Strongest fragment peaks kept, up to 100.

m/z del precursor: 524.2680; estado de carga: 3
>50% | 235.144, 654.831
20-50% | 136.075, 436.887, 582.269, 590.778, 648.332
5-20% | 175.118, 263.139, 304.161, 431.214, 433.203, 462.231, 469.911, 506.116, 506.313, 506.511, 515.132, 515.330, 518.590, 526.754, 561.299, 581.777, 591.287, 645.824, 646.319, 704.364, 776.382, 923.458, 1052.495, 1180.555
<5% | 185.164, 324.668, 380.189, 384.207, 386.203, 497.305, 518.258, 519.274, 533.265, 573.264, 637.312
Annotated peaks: 175.12 y1 | 304.16 y2 | 433.20 y3 | 561.30 y4 | 776.38 y6 | 1052.50 y8 | 526.75 y8^2 | 1180.56 y9 | 590.78 y9^2 | 654.83 y10^2 | 436.89 y10^3 | 704.36 y11^2 | 469.91 y11^3 | 263.14 b2 | 648.33 b5 | 324.67 b5^2 | 923.46 b7 | 462.23 b7^2 | 380.19 y6-NH3^2 | 581.78 y9-H2O^2 | 582.27 y9-NH3^2 | 645.82 y10-H2O^2 | 646.32 y10-NH3^2 | 235.14 a2 | 518.26 precursor-H2O^3 | 518.59 precursor-NH3^3 | 386.20 internal KQE | 136.08 immonium Y
Matches:
1. YVKQEFQSKEER (99%)
Molecular formula: C69H107N19O23
Monoisotopic mass: 1569.7787 Da
Precursor mass error: +2.2 ppm
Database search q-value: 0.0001
Protein match: Titin (Ttn, A2ASS6)
Location: 33678-33689

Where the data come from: Taxonomy: Mus musculus. Sample conditions: material: tibialis anterior muscle (pooled); extract: diGly (K-ε-GG) ubiquitin remnant peptide enrichment. Digestion enzyme: trypsin. Acquired on Orbitrap Fusion Lumos with HCD.